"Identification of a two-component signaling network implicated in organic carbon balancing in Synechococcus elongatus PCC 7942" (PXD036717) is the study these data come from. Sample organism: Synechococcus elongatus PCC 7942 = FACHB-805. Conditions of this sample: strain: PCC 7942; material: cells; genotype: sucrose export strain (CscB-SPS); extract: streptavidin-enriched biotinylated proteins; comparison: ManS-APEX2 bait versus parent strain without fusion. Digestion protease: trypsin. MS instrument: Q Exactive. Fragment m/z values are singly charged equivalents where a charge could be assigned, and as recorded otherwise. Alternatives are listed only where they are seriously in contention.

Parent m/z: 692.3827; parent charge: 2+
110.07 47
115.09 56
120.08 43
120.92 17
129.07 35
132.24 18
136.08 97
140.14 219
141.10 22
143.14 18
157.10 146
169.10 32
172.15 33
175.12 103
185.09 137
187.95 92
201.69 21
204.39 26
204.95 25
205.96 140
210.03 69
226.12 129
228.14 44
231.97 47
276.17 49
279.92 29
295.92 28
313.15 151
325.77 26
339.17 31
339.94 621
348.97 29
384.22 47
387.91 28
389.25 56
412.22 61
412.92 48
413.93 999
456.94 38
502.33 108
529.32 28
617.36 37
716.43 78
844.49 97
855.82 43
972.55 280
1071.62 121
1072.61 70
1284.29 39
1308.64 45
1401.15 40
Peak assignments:
m/z 175.12: y1
m/z 276.17: y2
m/z 389.25: y3
m/z 502.33: y4
m/z 617.36: y5
m/z 716.43: y6
m/z 844.49: y7
m/z 972.55: y8
m/z 1071.62: y9
m/z 185.09: b2
m/z 313.15: b3
m/z 412.22: b4
m/z 157.10: a2
m/z 384.22: a4
Possible sequences:
1. SPQVQQVDIITR (prob. 99%)
Mods: none | Chemical formula: C59H102N18O20 | Calculated monoisotopic mass: 1382.7518 Da | Share of listed intensity explained: 30% | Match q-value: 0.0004